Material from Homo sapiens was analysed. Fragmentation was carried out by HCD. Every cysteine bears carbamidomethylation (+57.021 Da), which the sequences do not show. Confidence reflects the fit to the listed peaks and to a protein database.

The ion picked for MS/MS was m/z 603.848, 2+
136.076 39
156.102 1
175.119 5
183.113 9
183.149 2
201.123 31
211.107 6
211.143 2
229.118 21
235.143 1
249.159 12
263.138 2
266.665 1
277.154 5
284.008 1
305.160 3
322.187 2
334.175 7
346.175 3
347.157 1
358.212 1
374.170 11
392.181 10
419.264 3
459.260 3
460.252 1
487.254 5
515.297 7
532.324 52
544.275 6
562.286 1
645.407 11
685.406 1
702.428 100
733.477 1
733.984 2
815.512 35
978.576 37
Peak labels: 702.428: y6, 532.324: y4, 136.076: imm Y, 978.576: y8, 815.512: y7, 201.123: a2, 229.118: b2, 249.159: internal YL-CO, 645.407: y5, 374.170: b3-H2O, 392.181: b3, 334.175: internal YLG, 515.297: y4-NH3, 211.107: b2-H2O, 544.275: b5-H2O, 277.154: internal YL, 487.254: b4-H2O, 175.119: y1, 305.160: y2-NH3, 183.149: internal LP-CO, 211.143: internal LP, 263.138: internal VY, 322.187: y2, 358.212: internal PIF, 685.406: y6-NH3, 562.286: b5, 235.143: internal VY-CO
Likeliest peptide: EVYLGLPIFR [99%]
Modified residues: none
Calculated mass: 1205.6808 Da
Matched intensity: 94%
Order not shown by the fragments: E1-V2, P7-I8